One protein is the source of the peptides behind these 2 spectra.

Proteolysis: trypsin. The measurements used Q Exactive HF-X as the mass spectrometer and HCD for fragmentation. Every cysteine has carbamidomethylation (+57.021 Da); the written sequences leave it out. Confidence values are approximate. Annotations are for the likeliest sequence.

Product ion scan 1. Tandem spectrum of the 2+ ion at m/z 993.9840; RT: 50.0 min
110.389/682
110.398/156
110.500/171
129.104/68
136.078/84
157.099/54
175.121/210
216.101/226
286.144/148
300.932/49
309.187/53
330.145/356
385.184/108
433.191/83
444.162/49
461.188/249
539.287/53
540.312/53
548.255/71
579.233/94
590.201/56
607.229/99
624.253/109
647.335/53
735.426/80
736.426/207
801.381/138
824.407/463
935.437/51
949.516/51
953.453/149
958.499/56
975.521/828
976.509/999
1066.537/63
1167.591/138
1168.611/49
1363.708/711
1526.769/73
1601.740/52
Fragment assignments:
539.287: y4
824.407: y7
953.453: y8
1066.537: y9
1167.591: y10
1363.708: y12
1526.769: y13
216.101: b2
330.145: b3
461.188: b4
624.253: b5
129.104: y1-H2O
935.437: y8-H2O
444.162: b4-NH3
607.229: b5-NH3
433.191: a4
540.312: int PVTIE
136.078: immonium Y
Proposed sequence: TNNMYPVTIEPGMYQTK
Confidence: 99%
Also possible: nothing close

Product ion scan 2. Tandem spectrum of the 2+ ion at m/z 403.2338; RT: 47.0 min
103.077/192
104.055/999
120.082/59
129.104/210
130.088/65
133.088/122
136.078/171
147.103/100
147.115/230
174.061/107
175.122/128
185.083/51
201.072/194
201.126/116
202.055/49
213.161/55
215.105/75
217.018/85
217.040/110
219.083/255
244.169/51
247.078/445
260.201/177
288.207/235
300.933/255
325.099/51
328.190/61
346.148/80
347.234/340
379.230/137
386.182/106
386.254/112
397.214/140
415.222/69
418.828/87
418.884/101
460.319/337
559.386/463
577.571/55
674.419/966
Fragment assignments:
147.115: y1
260.201: y2
347.234: y3
460.319: y4
559.386: y5
674.419: y6
247.078: b2
346.148: b3
129.104: y1-H2O
130.088: y1-NH3
219.083: a2
201.126: int LS
213.161: int VL
215.105: int DV
328.190: int DVL
415.222: int DVLS
104.055: immonium M
Proposed sequence: MDVLSLK
Confidence: 99%
Also possible: nothing close

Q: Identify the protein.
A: UDP-N-acetylmuramoyl-tripeptide--D-alanyl-D-alanine ligase (murF, A0AAW9K2V8, Carnobacterium maltaromaticum).

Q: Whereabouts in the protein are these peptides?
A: MDVLSLK (1-7), TNNMYPVTIEPGMYQTK (249-265).

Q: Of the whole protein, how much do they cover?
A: 24 of its 458 residues (5%).